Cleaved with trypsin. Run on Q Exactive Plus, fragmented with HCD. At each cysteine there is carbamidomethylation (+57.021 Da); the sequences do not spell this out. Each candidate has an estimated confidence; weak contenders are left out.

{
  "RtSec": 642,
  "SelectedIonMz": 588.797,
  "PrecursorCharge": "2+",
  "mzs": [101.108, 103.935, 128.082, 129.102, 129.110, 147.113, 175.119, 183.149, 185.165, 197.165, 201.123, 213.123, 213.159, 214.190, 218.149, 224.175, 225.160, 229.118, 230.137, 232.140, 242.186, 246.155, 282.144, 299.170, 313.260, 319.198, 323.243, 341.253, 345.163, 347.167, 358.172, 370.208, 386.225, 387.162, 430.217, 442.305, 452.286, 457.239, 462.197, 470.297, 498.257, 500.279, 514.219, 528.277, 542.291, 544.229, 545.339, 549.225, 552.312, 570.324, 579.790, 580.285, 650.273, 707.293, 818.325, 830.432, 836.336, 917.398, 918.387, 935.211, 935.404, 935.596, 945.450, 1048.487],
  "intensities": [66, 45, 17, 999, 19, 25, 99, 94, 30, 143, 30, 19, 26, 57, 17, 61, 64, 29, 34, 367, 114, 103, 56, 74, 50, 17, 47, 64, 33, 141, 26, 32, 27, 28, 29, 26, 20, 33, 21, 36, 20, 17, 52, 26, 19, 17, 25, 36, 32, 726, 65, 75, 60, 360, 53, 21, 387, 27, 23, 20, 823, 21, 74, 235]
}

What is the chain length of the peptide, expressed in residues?
It has 11 residues.

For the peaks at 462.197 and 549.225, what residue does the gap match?
For a gap of 87.028, the match is serine (S), with residue mass 87.032.

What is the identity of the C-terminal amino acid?
R, arginine.

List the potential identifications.
KIVEGTSDDGR - high, 99%

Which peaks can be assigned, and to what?
101.108 (a1); 175.119 (y1); 185.165 (internal IV-CO); 201.123 (internal VE-CO); 213.159 (internal IV); 214.190 (a2); 224.175 (b2-H2O); 225.160 (b2-NH3); 229.118 (internal VE); 232.140 (y2); 242.186 (b2); 313.260 (a3); 323.243 (b3-H2O); 341.253 (b3); 347.167 (y3); 442.305 (a4); 452.286 (b4-H2O); 462.197 (y4); 470.297 (b4); 549.225 (y5); 579.790 (prec-H2O++); 580.285 (prec-NH3++); 650.273 (y6); 707.293 (y7); 818.325 (y8-H2O); 830.432 (b8); 836.336 (y8); 917.398 (y9-H2O); 918.387 (y9-NH3); 935.404 (y9); 945.450 (b9); 1048.487 (y10)

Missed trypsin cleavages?
1 missed: after K1.

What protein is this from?
Enhancer of mRNA-decapping protein 4 C-terminal domain-containing protein (AXG93_4421s1190, A0A176WFF4), residues 389 to 399 (other genes whose proteins hold it: 1).

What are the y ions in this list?
y1, y2, y3, y4, y5, y6, y7, y8, y9 and y10.